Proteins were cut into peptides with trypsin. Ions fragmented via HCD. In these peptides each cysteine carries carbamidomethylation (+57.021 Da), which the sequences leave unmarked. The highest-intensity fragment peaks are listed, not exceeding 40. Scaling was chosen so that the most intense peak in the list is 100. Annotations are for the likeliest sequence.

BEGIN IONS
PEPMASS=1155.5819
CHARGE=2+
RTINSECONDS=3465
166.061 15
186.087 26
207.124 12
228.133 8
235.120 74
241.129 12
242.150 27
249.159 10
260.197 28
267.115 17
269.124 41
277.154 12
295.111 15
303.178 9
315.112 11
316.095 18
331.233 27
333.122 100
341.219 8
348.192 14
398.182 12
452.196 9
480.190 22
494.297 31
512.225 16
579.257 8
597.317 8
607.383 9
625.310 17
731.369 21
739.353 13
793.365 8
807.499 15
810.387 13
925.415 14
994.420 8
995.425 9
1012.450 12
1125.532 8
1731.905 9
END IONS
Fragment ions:
333.12	b(3)
235.12	internal PH
269.12	b(3)-64
494.30	y(4)
260.20	y(2)
331.23	y(3)
186.09	b(2)
480.19	b(4)
316.10	b(3)-17
625.31	internal PHYNL
267.12	internal M(ox)F-28
512.23	internal PHYN
295.11	internal M(ox)F
807.50	y(7)
348.19	internal IYA
739.35	internal PHYNLN
207.12	internal PH-28
277.15	internal IY
398.18	internal PHY
315.11	b(3)-18
249.16	internal IY-28
607.38	y(5)
1731.91	y(15)
452.20	a(4)
579.26	b(5)
228.13	internal NL
First choice: NAM(ox)FVPHYNLNAN(deam)SIIYALK
Conf.: unlikely, 30%
Competing matches: NAM(ox)FVPHYNLNAN(deam)SILYALK, unlikely, 30%; NAM(ox)FVPHYN(deam)LNANSIIYALK, unlikely, 15%; NAM(ox)FVPHYNLN(deam)ANSIIYALK, unlikely, 10%